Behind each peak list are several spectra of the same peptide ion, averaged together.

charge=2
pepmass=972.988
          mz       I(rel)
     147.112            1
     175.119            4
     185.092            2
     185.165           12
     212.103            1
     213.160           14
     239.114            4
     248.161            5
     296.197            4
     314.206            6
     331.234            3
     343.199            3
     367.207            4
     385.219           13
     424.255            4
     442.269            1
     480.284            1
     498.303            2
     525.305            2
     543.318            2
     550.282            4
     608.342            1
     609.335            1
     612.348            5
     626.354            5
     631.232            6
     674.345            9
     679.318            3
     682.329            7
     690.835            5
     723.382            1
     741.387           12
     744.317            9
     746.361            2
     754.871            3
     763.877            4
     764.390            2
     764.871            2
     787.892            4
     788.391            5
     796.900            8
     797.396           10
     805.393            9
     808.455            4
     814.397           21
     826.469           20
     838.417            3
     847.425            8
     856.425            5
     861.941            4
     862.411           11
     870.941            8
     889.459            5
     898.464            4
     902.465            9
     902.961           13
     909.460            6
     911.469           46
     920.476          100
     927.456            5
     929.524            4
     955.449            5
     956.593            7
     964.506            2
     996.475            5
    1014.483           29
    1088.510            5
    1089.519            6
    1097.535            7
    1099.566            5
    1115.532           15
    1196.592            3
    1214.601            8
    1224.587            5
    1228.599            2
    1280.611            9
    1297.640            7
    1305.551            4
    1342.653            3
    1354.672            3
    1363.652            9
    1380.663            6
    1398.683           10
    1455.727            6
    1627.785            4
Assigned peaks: {"147.112": "y1", "248.161": "y2", "385.219": "y3", "498.303": "y4", "612.348": "y6", "741.387": "y7", "856.425": "y8", "927.456": "y9", "1014.483": "y10", "1115.532": "y11", "1214.601": "y12", "213.160": "b2", "314.206": "b3", "442.269": "b4", "543.318": "b5", "367.207": "y3-H2O", "480.284": "y4-H2O", "723.382": "y7-H2O", "838.417": "y8-H2O", "996.475": "y10-H2O", "1097.535": "y11-H2O", "1196.592": "y12-H2O", "296.197": "b3-H2O", "424.255": "b4-H2O", "525.305": "b5-H2O", "185.165": "a2", "343.199": "internal-LTQ"}
Likeliest peptide: VLTQTM(cam)VTSADEGGLHTK
Estimated confidence: high
Close rivals: none
Formula: C81H137N23O30S | Matched intensity: 27% | Bond coverage: 15 of 17 | Source protein: Type II NADH:quinone oxidoreductase (ndh, P00393) | Residues the ladder does not order: V1-L2

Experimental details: The material is from Escherichia coli. Fragmentation = HCD.